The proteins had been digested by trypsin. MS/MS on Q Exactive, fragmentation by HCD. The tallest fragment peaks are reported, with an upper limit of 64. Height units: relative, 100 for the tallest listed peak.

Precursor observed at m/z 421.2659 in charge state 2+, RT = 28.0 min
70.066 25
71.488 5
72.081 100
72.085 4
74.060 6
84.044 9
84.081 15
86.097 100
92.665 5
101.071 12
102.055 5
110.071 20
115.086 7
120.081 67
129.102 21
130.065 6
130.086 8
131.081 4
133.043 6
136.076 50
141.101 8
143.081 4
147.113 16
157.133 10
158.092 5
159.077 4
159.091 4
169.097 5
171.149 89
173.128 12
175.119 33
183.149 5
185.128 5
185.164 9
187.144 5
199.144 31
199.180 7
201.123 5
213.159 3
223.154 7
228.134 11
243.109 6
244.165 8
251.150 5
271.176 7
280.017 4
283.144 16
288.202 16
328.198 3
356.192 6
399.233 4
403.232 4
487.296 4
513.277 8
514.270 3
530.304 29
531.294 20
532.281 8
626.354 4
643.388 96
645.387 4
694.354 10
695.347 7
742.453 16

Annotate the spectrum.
[(175.119, "y1"), (288.202, "y2"), (530.304, "y4"), (643.388, "y5"), (742.453, "y6"), (199.144, "b2"), (158.092, "y1-NH3"), (271.176, "y2-NH3"), (399.233, "y3-NH3"), (513.277, "y4-NH3"), (171.149, "a2"), (185.164, "int. VI-CO"), (213.159, "int. VI"), (228.134, "int. IN"), (243.109, "int. NQ"), (356.192, "int. INQ"), (72.081, "imm. V"), (84.044, "imm. Q-NH3"), (86.097, "imm. L/I"), (101.071, "imm. Q")]

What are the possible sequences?
VVINQLR
Confidence in the match: 0.99

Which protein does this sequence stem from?
Polymeric immunoglobulin receptor (PIGR, P01833), residues 205 to 211; it is shared, with other genes numbering 1.